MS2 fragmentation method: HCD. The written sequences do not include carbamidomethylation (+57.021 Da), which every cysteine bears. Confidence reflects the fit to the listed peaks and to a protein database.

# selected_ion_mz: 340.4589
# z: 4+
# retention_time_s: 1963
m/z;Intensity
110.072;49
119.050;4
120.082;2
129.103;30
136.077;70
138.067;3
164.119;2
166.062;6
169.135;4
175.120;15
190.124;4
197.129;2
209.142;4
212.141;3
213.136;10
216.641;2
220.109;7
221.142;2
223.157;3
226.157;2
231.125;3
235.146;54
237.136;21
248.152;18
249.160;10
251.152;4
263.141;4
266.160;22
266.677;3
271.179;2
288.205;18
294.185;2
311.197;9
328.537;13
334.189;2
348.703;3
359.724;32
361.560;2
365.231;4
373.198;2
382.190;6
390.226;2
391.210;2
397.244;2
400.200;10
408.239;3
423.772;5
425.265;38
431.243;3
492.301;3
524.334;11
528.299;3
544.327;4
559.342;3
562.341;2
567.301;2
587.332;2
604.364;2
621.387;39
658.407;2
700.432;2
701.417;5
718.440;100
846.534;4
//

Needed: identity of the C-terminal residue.
R, that is, arginine.

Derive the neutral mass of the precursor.
It is 1357.806 Da, since (m/z − 1.00728) × 4 gives that value.

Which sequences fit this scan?
1. IYVHKPPVHIR: 99%

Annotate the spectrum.
immonium H	110.072
immonium Y	136.077
PV-CO internal	169.135
y1	175.120
PV internal	197.129
VH-CO internal	209.142
y3++	213.136
HI-CO internal	223.157
KP internal	226.157
YV-CO internal	235.146
VH internal	237.136
a2	249.160
HI internal	251.152
YV internal	263.141
HK internal	266.160
y2-NH3	271.179
y2	288.205
PPV internal	294.185
y5++	311.197
y8+++	328.537
PVH internal	334.189
y6++	359.724
y9+++	361.560
VHK internal	365.231
YVH internal	400.200
y3-NH3	408.239
y7++	423.772
y3	425.265
PPVH internal	431.243
y8++	492.301
y4	524.334
YVHK internal	528.299
PPVHI internal	544.327
y5-NH3	604.364
y5	621.387
y6-NH3	701.417
y6	718.440
y7	846.534

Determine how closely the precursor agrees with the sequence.
We calculate m/z 340.4568, so the error is +6.0 ppm.

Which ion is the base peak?
For m/z 718.440, the assignment is y6: the last 6 residues (PPVHIR), charge 1+.